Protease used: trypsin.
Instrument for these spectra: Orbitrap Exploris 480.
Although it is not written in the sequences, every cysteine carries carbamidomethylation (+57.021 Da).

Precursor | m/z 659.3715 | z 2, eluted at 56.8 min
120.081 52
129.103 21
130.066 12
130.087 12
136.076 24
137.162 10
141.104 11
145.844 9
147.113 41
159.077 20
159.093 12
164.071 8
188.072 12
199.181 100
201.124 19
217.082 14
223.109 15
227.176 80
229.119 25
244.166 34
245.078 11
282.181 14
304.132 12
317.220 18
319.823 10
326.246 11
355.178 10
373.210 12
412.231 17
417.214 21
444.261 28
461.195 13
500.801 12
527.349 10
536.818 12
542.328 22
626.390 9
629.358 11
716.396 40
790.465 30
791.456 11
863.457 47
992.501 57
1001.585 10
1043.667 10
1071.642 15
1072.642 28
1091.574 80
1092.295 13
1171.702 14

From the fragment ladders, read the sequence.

With a charge of 2+, the precursor at m/z 659.3715 amounts to 1316.728 Da as a neutral molecule.

The y series is read from the C-terminus and starts from water plus a proton (19.018):
y1 147.113: +128.095 = K
y? 542.328: +395.215 = residues not identified by this step
y? 629.358: +87.030 = S
y? 716.396: +87.038 = S
y? 863.457: +147.061 = F
y? 992.501: +129.044 = E
y? 1091.574: +99.073 = V
The gap from the last y ion to the whole peptide (MH+) is 226.16, which corresponds to a mass that would fit L/I + L/I

b series, N-terminal end first, starting from the mass of a proton (1.007):
b2 227.176: +226.169 = a mass that would fit L/I + L/I
b3 326.246: +99.070 = V

From these steps alone: (226.169 Da)VEFSS(395.215 Da)K.

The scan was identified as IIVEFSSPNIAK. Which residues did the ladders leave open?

226.169 = II (calculated 226.168)
395.215 = PNIA (calculated 395.217)
Whole peptide: calculated 1316.734 Da, measured 1316.728.

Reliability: firm, 99%
Ion assignments: a2 (199.181), y10 (1091.574), b2 (227.176), y9 (992.501), imm(F) (120.081), y8 (863.457), y1 (147.113), y7 (716.396), int VE (229.119), y5 (542.328), y1-H2O (129.103), y2-NH3 (201.124), y1-NH3 (130.087), y6 (629.358), b3 (326.246)